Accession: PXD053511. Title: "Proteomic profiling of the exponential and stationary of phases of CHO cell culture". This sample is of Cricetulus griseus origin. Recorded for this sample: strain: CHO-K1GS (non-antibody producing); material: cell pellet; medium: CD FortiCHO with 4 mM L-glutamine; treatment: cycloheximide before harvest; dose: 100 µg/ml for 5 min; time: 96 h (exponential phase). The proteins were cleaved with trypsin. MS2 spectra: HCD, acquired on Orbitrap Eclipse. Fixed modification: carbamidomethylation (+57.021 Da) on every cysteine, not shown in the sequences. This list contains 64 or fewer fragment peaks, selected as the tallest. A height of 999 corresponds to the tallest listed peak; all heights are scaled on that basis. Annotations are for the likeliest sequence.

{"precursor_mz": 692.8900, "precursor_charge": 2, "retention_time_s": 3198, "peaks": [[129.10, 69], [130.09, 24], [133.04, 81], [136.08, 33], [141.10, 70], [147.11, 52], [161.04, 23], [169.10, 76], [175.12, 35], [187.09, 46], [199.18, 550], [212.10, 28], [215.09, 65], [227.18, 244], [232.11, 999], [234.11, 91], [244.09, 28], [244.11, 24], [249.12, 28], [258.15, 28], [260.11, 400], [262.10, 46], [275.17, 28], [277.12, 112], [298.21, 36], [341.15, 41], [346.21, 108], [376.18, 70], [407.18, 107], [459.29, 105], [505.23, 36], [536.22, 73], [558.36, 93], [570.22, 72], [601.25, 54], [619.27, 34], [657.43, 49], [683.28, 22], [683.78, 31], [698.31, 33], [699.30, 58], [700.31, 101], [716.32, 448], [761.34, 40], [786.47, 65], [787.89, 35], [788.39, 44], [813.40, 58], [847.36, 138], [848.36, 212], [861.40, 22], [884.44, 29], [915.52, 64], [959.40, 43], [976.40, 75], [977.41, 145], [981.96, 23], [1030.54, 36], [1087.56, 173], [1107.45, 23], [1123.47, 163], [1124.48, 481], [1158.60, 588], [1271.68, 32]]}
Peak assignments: 147.11 = y1, 275.17 = y2, 346.21 = y3, 459.29 = y4, 558.36 = y5, 657.43 = y6, 786.47 = y7, 915.52 = y8, 1030.54 = y9, 1087.56 = y10, 1158.60 = y11, 1271.68 = y12, 227.18 = b2, 298.21 = b3, 129.10 = y1-H2O, 130.09 = y1-NH3, 258.15 = y2-NH3, 199.18 = a2, 244.09 = internal AGD
Rank 1: IIAGDEEVVIAQK (0.99)
Modified residues: none; Molecular formula: C61H105N15O21; Calculated monoisotopic mass: 1383.7609 Da; Explained intensity: 33%; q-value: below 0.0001
Probable second peptide in the scan: CVFEMPNENDK/2 at m/z 691.79, with 260.11 = b2, 376.18 = y3, 407.18 = b3, 505.23 = y4, 536.22 = b4, 619.27 = y5, 716.32 = y6, 847.36 = y7, 976.40 = y8, 1123.47 = y9